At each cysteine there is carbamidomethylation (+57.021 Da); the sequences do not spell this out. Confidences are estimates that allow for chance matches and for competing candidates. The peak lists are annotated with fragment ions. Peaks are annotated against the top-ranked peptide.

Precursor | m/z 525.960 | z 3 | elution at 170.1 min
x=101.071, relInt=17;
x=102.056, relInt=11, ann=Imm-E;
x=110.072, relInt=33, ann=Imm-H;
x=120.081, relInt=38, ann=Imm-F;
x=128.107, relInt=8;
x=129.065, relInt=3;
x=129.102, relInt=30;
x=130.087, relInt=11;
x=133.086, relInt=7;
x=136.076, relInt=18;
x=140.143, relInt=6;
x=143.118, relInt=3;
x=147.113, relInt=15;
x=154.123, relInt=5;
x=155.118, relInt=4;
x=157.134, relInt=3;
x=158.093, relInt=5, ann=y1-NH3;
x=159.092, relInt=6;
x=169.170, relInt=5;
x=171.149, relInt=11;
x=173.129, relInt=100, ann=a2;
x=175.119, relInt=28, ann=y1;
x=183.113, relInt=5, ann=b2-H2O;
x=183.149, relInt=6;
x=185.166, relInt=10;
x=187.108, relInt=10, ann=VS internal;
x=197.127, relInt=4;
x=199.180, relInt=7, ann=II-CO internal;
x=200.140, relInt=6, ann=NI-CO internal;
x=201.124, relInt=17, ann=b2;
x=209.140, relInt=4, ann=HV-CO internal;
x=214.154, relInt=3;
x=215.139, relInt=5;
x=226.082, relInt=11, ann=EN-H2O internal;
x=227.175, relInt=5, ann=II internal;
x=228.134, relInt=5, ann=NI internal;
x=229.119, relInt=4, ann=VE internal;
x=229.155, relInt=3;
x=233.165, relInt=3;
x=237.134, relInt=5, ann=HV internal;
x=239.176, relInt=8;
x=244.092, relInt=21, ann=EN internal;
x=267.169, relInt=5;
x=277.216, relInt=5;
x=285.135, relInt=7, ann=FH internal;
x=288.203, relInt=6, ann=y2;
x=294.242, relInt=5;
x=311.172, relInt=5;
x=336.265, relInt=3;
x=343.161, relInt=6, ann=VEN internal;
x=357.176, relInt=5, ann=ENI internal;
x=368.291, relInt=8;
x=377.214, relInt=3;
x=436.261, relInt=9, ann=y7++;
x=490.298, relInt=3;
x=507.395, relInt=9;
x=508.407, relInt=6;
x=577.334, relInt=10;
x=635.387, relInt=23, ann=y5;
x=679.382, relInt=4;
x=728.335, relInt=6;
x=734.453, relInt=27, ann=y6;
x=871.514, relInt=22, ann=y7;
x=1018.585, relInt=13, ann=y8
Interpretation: TVENIFHVSFIIR via the M+1 peak
How sure: 80%
Alternative assignments: TVEN[Deamidated]IFHVSFIIR, 10%
Observed mass: 1574.858 Da (M+1 peak)

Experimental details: Organism: Homo sapiens. Sample conditions: material: peripheral blood mononuclear cells; treatment: inflammatory stimulation; extract: nuclear proteins; method: Q Exactive LC-MS/MS. Protease for the digest: trypsin. Dissociation method: HCD.